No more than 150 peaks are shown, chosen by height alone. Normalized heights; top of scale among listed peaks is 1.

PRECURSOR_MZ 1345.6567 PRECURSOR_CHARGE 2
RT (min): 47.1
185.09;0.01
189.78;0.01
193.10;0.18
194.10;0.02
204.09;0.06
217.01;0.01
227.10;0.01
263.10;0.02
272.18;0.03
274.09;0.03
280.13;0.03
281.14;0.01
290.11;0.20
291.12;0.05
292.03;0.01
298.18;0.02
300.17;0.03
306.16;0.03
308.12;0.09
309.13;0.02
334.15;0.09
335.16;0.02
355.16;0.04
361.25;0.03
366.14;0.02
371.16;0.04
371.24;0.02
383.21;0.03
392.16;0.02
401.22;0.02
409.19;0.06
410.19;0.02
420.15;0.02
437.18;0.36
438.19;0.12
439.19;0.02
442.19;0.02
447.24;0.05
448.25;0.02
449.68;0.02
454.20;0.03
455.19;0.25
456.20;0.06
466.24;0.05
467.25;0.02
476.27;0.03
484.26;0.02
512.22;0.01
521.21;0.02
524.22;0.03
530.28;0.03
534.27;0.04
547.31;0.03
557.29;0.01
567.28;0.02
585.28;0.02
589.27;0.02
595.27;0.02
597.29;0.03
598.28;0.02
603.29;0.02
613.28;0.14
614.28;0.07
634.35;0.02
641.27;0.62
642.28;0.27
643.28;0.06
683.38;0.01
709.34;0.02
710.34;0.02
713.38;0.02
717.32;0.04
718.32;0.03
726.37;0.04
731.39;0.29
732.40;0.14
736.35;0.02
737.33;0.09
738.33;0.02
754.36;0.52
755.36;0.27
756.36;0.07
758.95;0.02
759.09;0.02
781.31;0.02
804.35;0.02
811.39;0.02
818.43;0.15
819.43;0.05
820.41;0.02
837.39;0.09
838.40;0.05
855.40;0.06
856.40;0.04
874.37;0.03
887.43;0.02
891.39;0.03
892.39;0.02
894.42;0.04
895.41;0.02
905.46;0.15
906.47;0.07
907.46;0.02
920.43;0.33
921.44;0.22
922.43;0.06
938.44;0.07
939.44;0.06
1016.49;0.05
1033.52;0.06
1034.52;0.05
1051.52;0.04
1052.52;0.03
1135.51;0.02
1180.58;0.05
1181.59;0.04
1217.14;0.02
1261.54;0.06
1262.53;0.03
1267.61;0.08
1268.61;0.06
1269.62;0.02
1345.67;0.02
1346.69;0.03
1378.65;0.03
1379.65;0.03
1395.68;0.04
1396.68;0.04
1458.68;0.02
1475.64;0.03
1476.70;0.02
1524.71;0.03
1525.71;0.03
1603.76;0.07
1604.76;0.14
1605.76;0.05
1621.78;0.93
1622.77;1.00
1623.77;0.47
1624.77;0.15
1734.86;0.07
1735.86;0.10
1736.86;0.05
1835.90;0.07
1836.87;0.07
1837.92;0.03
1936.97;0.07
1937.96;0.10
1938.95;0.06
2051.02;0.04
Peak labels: 361.25 [y3+] | 476.27 [y4+] | 547.31 [y5+] | 634.35 [y6+] | 731.39 [y7+] | 818.43 [y8+] | 905.46 [y9+] | 1033.52 [y10+] | 1180.58 [y11+] | 1267.61 [y12+] | 1395.68 [y13+] | 1524.71 [y14+] | 1621.78 [y15+] | 811.39 [y15++] | 1734.86 [y16+] | 1835.90 [y17+] | 1936.97 [y18+] | 308.12 [b2+] | 455.19 [b3+] | 641.27 [b4+] | 754.36 [b5+] | 855.40 [b6+] | 530.28 [y5-NH3+] | 713.38 [y7-H2O+] | 1016.49 [y10-NH3+] | 1378.65 [y13-NH3+] | 1603.76 [y15-H2O+] | 1604.76 [y15-NH3+] | 290.11 [b2-H2O+] | 437.18 [b3-H2O+] | 736.35 [b5-H2O+] | 837.39 [b6-H2O+] | 938.44 [b7-H2O+] | 1051.52 [b8-H2O+] | 193.10 [a1+] | 280.13 [a2+] | 613.28 [a4+] | 185.09 [internal SP] | 227.10 [internal PE] | 272.18 [internal WL-CO] | 300.17 [internal WL] | 306.16 [internal FW-CO] | 334.15 [internal FW] | 355.16 [internal PEQ] | 371.16 [internal PSAD] | 383.21 [internal WLT-H2O] | 401.22 [internal WLT] | 442.19 [internal PEQS] | 447.24 [internal FWL] | 534.27 [internal SFWL] | 717.32 [internal PEQSFQ] | 194.10 [a1+ isotope] | 291.12 [b2-H2O+ isotope] | 309.13 [b2+ isotope] | 335.16 [internal FW isotope] | 438.19 [b3-H2O+ isotope] | 439.19 [b3-H2O+ 2nd isotope] | 456.20 [b3+ isotope] | 614.28 [a4+ isotope] | 642.28 [b4+ isotope] | 643.28 [b4+ 2nd isotope] | 718.32 [internal PEQSFQ isotope] | 732.40 [y7+ isotope] | 755.36 [b5+ isotope] | 756.36 [b5+ 2nd isotope] | 819.43 [y8+ isotope] | 906.47 [y9+ isotope] | 907.46 [y9+ 2nd isotope] | 939.44 [b7-H2O+ isotope] | 1034.52 [y10+ isotope] | 1052.52 [b8-H2O+ isotope] | 1181.59 [y11+ isotope] | 1268.61 [y12+ isotope] | 1269.62 [y12+ 2nd isotope] | 1379.65 [y13-NH3+ isotope] | 1396.68 [y13+ isotope] | 1525.71 [y14+ isotope] | 1605.76 [y15-NH3+ isotope] | 1622.77 [y15+ isotope] | 1623.77 [y15+ 2nd isotope] | 1624.77 [y15+ 3rd isotope] | 1735.86 [y16+ isotope] | 1736.86 [y16+ 2nd isotope] | 1937.96 [y18+ isotope]
First choice: (cam)-YSFWLTTIPEQSFQSSPSADTLK, 0.75

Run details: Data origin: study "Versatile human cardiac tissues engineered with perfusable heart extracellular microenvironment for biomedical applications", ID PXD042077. Biological source: Sus scrofa domesticus. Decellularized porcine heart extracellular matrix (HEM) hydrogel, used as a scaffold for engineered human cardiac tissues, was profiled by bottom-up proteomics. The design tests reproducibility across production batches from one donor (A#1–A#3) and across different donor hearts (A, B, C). Digestion of the proteins employed trypsin. Which instrument and fragmentation? Q Exactive HF and HCD.